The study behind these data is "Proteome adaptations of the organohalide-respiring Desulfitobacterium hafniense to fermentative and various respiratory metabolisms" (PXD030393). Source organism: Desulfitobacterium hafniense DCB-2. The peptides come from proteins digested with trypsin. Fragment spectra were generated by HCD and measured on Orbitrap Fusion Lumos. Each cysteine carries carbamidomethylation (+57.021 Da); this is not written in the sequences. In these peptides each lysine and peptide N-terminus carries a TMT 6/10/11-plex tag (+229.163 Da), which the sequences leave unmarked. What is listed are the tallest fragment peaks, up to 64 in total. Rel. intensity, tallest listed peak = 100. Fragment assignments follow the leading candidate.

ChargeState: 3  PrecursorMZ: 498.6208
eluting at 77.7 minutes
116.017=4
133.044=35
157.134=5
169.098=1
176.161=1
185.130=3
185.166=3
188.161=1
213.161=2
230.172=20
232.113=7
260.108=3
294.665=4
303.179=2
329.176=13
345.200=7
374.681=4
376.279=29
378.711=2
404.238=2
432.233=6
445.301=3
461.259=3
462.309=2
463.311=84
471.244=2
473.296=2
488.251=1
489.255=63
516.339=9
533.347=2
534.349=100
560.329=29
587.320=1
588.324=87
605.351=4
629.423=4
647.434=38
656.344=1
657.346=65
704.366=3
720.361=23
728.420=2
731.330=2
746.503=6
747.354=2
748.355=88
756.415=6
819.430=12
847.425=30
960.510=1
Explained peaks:
* 534.349 = y3+
* 748.355 = b5+
* 588.324 = b4+
* 463.311 = y2+
* 489.255 = b3+
* 647.434 = y4+
* 133.044 = imm. C(cam)
* 847.425 = b6+
* 560.329 = a4+
* 376.279 = y1+
* 720.361 = a5+
* 230.172 = tag ion
* 819.430 = a6+
* 516.339 = y3-H2O+
* 232.113 = internal VC-CO
* 345.200 = b1+
* 432.233 = b2+
* 746.503 = y5+
* 157.134 = internal LA-CO
* 629.423 = y4-H2O+
* 185.166 = internal VL-CO
* 185.130 = internal LA
* 260.108 = internal VC
* 461.259 = a3+
* 445.301 = y2-H2O+
* 471.244 = b3-H2O+
* 404.238 = a2+
* 213.161 = internal VL
* 960.510 = b7+
Top candidate: DSGVCVLASK [99%]
Modifications: only the fixed ones
Theoretical neutral mass: 1492.8325 Da
Error: +5.4 ppm
Bonds covered: 9 of 9
Source protein: DNA-directed RNA polymerase subunit beta (rpoB, B8G1V8)
Taxon: Desulfitobacterium hafniense
Stretches of unproven order: none